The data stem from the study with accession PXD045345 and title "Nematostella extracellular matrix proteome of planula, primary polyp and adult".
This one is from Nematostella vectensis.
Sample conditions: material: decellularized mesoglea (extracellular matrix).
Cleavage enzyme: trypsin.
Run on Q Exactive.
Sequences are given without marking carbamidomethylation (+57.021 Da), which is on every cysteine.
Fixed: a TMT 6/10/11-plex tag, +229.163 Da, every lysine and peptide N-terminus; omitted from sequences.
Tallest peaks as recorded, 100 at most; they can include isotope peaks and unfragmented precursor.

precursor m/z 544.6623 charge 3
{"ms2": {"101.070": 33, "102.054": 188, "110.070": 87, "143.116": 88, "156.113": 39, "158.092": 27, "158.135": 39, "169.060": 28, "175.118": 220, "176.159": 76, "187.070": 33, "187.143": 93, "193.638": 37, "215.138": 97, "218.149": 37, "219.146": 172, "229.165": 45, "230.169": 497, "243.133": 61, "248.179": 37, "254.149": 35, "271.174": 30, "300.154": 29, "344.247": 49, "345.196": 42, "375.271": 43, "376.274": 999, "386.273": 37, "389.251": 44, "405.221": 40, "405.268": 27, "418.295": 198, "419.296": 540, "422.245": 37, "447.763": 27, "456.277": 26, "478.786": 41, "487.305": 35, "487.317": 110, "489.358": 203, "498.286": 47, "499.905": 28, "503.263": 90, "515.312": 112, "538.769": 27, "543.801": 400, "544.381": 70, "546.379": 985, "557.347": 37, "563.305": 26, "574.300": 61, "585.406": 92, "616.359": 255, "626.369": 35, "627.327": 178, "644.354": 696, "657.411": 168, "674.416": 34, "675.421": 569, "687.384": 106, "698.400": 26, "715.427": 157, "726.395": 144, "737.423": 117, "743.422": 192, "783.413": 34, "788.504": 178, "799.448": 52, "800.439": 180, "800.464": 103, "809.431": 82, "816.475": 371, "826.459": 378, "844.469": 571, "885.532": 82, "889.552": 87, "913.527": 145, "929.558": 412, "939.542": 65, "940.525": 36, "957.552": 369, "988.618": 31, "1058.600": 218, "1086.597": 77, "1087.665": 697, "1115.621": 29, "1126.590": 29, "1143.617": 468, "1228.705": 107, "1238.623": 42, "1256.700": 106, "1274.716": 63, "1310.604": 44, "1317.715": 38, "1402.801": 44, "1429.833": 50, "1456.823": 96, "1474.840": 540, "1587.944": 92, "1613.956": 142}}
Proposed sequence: REEVTLEGIK - confident
Formula: C66[13C]8H128N16[15N]2O22
Precursor error: -0.5 ppm
Cleavages seen: 9 of 9
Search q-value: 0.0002
Stretches of unproven order: none
Assigned peaks: [(102.054, "imm(E)"), (169.060, "int. EG-H2O"), (187.070, "int. EG"), (187.143, "int. TL-CO"), (193.638, "b1²⁺"), (215.138, "int. TL"), (230.169, "intact tag"), (243.133, "int. LE"), (300.154, "int. LEG"), (376.274, "y1"), (386.273, "b1"), (487.317, "a2"), (489.358, "y2"), (498.286, "b2-NH3"), (515.312, "b2"), (546.379, "y3"), (563.305, "b8-H2O²⁺"), (616.359, "a3"), (627.327, "b3-NH3"), (644.354, "b3"), (657.411, "y4-H2O"), (675.421, "y4"), (715.427, "a4"), (726.395, "b4-NH3"), (743.422, "b4"), (788.504, "y5"), (816.475, "a5"), (826.459, "b5-H2O"), (844.469, "b5"), (889.552, "y6"), (929.558, "a6"), (939.542, "b6-H2O"), (940.525, "b6-NH3"), (957.552, "b6"), (988.618, "y7"), (1058.600, "a7"), (1086.597, "b7"), (1115.621, "a8"), (1126.590, "b8-NH3"), (1143.617, "b8"), (1228.705, "y9-H2O"), (1256.700, "b9")]